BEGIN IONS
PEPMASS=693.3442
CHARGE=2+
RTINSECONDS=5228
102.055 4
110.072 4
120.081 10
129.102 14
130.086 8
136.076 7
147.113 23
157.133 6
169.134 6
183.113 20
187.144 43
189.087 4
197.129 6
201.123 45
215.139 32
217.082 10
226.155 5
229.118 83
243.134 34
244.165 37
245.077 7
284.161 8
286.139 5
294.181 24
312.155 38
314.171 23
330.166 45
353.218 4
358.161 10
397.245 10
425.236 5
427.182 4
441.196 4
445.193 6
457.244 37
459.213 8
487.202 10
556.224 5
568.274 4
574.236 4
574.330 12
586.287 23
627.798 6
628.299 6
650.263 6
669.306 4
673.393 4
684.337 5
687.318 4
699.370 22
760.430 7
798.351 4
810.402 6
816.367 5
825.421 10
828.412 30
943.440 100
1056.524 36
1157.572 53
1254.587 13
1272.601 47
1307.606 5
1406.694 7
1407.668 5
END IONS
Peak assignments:
| m/z | ion |
|---|---|
| 147.113 | y(1) +K |
| 294.181 | y(2) +F |
| 457.244 | y(3) +Y |
| 586.287 | y(4) +E |
| 699.370 | y(5) +L |
| 828.412 | y(6) +E |
| 943.440 | y(7) +D |
| 1056.524 | y(8) +L |
| 1157.572 | y(9) +T |
| 1272.601 | y(10) +D |
| 229.118 | b(2) +ID |
| 330.166 | b(3) +T |
| 687.318 | b(6) +LDE |
| 129.102 | y(1)-H2O |
| 130.086 | y(1)-NH3 |
| 568.274 | y(4)-H2O |
| 810.402 | y(6)-H2O |
| 1254.587 | y(10)-H2O |
| 627.798 | y(10)-H2O++ |
| 312.155 | b(3)-H2O |
| 425.236 | b(4)-H2O |
| 669.306 | b(6)-H2O |
| 201.123 | a(2) |
| 684.337 | p-H2O++ |
| 187.144 | internal-TL-CO |
| 189.087 | internal-DT-CO |
| 197.129 | internal-TL-H2O |
| 215.139 | internal-TL |
| 217.082 | internal-DT |
| 243.134 | internal-EL |
| 245.077 | internal-DE |
| 358.161 | internal-LDE |
| 445.193 | internal-DTLD |
| 487.202 | internal-DELE |
| 102.055 | imm(E) |
| 120.081 | imm(F) |
| 136.076 | imm(Y) |
| 628.299 | y(10)-H2O++ isotope |
ID: IDTLDELEYFK, probability 99%
PTMs: none
Calculated mass: 1384.6762 Da
Error: -1.7 ppm
Share of listed intensity explained: 80%
Backbone bonds with an ion: 10 of 10
Source protein: Aconitate hydratase (acnA, A0ABX6EJ83)
Protein positions: 879-889
Neutral mass: 1384.674 Da
Stretches of unproven order: none

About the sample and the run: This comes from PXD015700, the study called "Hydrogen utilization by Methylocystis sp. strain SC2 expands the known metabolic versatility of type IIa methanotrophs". Taxonomy: Methylocystis hydrogenophila. Conditions of this sample: strain: SC2; material: cells. The enzyme used for digestion was trypsin. Instrument | Q Exactive.